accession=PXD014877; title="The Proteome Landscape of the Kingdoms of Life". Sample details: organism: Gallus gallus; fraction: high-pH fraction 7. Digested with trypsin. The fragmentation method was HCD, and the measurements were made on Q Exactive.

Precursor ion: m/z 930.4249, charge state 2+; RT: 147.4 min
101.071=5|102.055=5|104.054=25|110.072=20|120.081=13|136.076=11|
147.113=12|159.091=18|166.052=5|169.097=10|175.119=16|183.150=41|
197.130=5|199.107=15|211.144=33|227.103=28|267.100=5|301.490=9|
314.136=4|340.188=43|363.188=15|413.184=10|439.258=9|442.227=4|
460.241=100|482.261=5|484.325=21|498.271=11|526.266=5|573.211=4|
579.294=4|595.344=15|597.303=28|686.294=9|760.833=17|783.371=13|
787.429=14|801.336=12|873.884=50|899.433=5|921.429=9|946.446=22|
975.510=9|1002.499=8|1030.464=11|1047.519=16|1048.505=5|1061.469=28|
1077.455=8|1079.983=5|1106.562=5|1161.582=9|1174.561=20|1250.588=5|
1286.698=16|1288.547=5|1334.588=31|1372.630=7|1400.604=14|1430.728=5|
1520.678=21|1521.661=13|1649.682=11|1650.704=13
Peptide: LPEWC[Carbamidomethyl]LDYWHPSEK
Reliability: 99%
Modified residues: carbamidomethylation on C5
Chemical formula: C87H118N20O24S
Theoretical neutral mass: 1858.8349 Da
Mass error: +0.2 ppm
Intensity explained: 69%
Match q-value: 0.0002
Source protein: NADH dehydrogenase [ubiquinone] 1 beta subcomplex subunit 9 (NDUFB9, A0A1D5PNM0)
Residues: 94-107
Measured neutral mass: 1858.835 Da
Ions assigned: Imm-E = 102.055; Imm-H = 110.072; Imm-Y = 136.076; y1 = 147.113; Imm-W = 159.091; a2 = 183.150; int PE-CO = 199.107; b2 = 211.144; int PE = 227.103; int PSE = 314.136; b3 = 340.188; y3 = 363.188; int PEW = 413.184; y4-H2O = 442.227; y4 = 460.241; a4 = 498.271; b4 = 526.266; int PEWC[Carbamidomethyl] = 573.211; y5-H2O = 579.294; y5 = 597.303; b5 = 686.294; y11^2 = 760.833; y6 = 783.371; y13^2 = 873.884; precursor-H2O^2 = 921.429; y7 = 946.446; y8 = 1061.469; b8 = 1077.455; y9 = 1174.561; y10 = 1334.588; b10 = 1400.604; y11 = 1520.678; y12 = 1649.682